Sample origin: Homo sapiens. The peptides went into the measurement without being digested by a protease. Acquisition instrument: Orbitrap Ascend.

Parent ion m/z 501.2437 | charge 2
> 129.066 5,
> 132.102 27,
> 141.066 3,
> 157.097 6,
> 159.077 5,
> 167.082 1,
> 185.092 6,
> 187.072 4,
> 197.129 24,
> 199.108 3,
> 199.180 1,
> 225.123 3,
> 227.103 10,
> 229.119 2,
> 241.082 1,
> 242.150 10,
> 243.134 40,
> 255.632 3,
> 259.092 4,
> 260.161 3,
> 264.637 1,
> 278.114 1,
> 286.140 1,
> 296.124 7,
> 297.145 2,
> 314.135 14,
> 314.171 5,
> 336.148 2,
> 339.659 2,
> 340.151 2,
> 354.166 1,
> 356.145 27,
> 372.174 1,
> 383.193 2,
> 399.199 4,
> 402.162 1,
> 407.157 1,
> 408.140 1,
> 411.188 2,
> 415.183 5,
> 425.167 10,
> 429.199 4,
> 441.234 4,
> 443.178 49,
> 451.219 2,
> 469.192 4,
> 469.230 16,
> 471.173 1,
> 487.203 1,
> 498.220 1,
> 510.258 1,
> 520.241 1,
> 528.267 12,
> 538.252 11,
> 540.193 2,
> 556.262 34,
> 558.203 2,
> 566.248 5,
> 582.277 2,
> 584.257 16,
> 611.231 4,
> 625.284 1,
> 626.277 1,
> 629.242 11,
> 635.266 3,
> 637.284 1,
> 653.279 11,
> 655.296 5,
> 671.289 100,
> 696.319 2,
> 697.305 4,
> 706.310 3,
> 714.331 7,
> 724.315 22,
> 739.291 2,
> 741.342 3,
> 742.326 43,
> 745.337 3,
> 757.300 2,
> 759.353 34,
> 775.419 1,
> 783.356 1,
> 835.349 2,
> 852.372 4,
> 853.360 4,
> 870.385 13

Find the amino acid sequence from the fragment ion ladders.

A precursor at m/z 501.2437 with charge 2+ means a neutral mass of 1000.473 Da.

Take a proton (1.007) as the start and read the b series from the N-terminus:
b2 185.092: +184.085 = a gap, perhaps P + S
b3 314.135: +129.043 = E
b4 443.178: +129.043 = E
b5 556.262: +113.084 = L/I
b6 671.289: +115.027 = D
b7 742.326: +71.037 = A
b8 870.385: +128.059 = Q
Interval from the last b ion to the full peptide (MH+ less H2O): 113.08 = L/I

From these steps alone: {184.085}EELDAQL. L is written for L/I.

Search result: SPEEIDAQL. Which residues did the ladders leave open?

184.085 = SP (calculated 184.085)
The whole peptide comes to 1000.471 Da, against 1000.473 measured.

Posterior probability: 98%
Interpreted peaks: 671.289: b6 | 443.178: b4 | 742.326: b7 | 243.134: y2-NH3 | 556.262: b5 | 356.145: PEE internal | 132.102: y1 | 724.315: b7-H2O | 469.230: PEEI internal | 584.257: PEEID internal | 314.135: b3 | 870.385: b8 | 528.267: a5 | 538.252: b5-H2O | 653.279: b6-H2O | 227.103: PE internal | 425.167: b4-H2O | 242.150: y2-H2O | 296.124: b3-H2O | 714.331: a7 | 185.092: b2 | 157.097: a2 | 159.077: DA-CO internal | 655.296: PEEIDA internal | 314.171: y3-NH3 | 415.183: a4 | 853.360: b8-NH3 | 852.372: b8-H2O | 259.092: EE internal | 429.199: y4-NH3 | 187.072: DA internal | 199.108: PE-CO internal | 260.161: y2 | 229.119: ID internal | 372.174: EEI internal | 241.082: EE-H2O internal | 487.203: EEID internal | 167.082: b2-H2O | 354.166: EEI-H2O internal | 286.140: a3